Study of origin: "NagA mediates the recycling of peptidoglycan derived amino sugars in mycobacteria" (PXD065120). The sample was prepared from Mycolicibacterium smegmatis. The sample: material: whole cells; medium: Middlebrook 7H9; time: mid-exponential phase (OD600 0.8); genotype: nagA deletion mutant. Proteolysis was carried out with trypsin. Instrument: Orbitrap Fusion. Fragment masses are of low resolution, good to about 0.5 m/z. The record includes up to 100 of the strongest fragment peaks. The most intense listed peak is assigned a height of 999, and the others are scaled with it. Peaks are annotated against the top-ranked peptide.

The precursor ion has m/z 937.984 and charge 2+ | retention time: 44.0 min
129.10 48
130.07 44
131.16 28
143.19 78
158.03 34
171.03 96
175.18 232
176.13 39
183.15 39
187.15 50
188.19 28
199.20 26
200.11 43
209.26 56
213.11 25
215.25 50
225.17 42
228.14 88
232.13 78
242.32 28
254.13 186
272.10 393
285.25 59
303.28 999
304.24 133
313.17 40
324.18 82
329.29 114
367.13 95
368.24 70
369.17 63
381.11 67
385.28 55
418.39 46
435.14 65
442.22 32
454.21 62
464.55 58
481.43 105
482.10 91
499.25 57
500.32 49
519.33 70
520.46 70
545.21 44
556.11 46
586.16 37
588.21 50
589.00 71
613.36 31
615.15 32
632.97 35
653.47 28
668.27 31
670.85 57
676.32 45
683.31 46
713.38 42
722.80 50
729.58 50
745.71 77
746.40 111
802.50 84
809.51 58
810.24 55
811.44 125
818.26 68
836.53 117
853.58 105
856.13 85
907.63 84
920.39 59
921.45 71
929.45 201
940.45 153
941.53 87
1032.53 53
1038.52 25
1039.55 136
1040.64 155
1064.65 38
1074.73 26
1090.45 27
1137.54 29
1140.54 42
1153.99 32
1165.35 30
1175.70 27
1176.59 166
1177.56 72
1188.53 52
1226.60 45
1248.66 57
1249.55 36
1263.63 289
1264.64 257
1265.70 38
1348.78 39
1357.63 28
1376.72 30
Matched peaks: 175.18 y_1; 303.28 y_2; 418.39 y_3; 519.33 y_4; 811.44 y_6; 940.45 y_7; 1039.55 y_8; 1176.59 y_9; 1263.63 y_10; 1376.72 y_11; 802.50 y_13^2; 171.03 b_2; 272.10 b_3; 385.28 b_4; 499.25 b_5; 836.53 b_8; 1064.65 b_10; 285.25 y_2-H2O; 254.13 b_3-H2O; 367.13 b_4-H2O; 481.43 b_5-H2O; 143.19 a_2; 941.53 y_7 13C; 1177.56 y_9 13C; 1264.64 y_10 13C
Likeliest peptide: GITINISHVEYQ[Deamidated]TDKR
Estimated confidence: 0.95
Modifications: deamidation on Q12
Chemical formula: C81H131N23O28
Species: Mycolicibacterium smegmatis
Observed mass: 1873.953 Da
Stretches of unproven order: G1-I2, Y11-Q12